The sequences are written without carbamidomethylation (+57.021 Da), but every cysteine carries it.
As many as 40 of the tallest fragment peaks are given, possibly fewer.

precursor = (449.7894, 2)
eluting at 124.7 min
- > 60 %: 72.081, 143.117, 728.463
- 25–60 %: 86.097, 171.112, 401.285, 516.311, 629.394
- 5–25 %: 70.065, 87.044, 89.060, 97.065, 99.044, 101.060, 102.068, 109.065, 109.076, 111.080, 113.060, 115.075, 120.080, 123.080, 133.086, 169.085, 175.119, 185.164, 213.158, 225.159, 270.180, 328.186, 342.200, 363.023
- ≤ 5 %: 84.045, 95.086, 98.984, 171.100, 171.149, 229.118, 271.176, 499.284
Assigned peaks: 72.081 imm V; 86.097 imm L/I; 143.117 a2; 171.112 b2; 175.119 y1; 185.164 int(VL-CO); 213.158 int(VL); 229.118 int(LD); 270.180 b3; 271.176 y2-NH3; 328.186 int(VLD); 342.200 int(LDL); 401.285 y3; 499.284 y4-NH3; 516.311 y4; 629.394 y5; 728.463 y6
First choice: AVVLDLLR (high, 99%)
PTMs: none; Molecular formula: C41H75N11O11; Theoretical neutral mass: 897.5648 Da; Mass error: -0.6 ppm; Matched intensity: 74%; From protein: Acetyl-CoA carboxylase 2 (Acacb, E9Q4Z2); Stretches of unproven order: A1-V2

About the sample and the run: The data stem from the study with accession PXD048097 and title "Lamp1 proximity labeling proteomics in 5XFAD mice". This one is from Mus musculus. Proteins were cut into peptides with trypsin. MS instrument: Q Exactive | fragmentation: HCD.